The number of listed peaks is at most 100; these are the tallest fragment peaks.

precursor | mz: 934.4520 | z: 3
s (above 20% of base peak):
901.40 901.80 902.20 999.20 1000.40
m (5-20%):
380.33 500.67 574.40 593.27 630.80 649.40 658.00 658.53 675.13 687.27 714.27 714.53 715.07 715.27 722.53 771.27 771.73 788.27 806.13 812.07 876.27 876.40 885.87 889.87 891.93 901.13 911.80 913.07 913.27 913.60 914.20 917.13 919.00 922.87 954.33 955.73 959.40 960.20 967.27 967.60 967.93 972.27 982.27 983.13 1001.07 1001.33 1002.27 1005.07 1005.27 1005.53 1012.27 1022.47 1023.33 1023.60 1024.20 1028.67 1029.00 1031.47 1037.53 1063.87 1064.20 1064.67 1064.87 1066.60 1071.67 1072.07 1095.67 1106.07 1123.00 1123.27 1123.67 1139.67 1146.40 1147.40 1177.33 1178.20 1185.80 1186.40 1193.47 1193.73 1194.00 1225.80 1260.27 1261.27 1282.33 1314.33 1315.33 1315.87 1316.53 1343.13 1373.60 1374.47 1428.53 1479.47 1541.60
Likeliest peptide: [TMTpro]-EQQN[Deamidated]AFYEILNM[Oxidation]PNLNEEQR
Estimated probability: 0.55
Alternatives: [TMTpro]-EQ[Deamidated]QNAFYEILNM[Oxidation]PNLNEEQR (prob. 0.20); [TMTpro]-EQQ[Deamidated]NAFYEILNM[Oxidation]PNLNEEQR (prob. 0.20)
The site of the modification is ambiguous.
Protein's organism: Staphylococcus aureus
Observed mass: 2800.334 Da
Labelled peaks under the best match:
mz,ion
675.13,y5
788.27,y6
902.20,y7
1146.40,y9
1260.27,y10
630.80,y10 2+
1373.60,y11
687.27,y11 2+
889.87,y14 2+
876.27,b5
1023.33,b6
1186.40,b7
1315.33,b8
1428.53,b9
1541.60,b10
771.73,b10 2+
901.80,b12 2+
1064.20,b15 2+
982.27,y8-NH3
1005.27,b6-H2O
999.20,y8 or y16 2+
1147.40,y9 13C
1261.27,y10 13C
1374.47,y11 13C

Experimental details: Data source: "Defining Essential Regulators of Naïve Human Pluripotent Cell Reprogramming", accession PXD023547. The sample originates from Homo sapiens. Sample conditions: material: pluripotent stem cell chromatin; extract: anti-PCGF3+5 chromatin immunoprecipitation (RIME). For digestion, trypsin was used. The instrument was Orbitrap Fusion Lumos, and the fragmentation method was CID. Fragment m/z values are accurate only to about 0.5.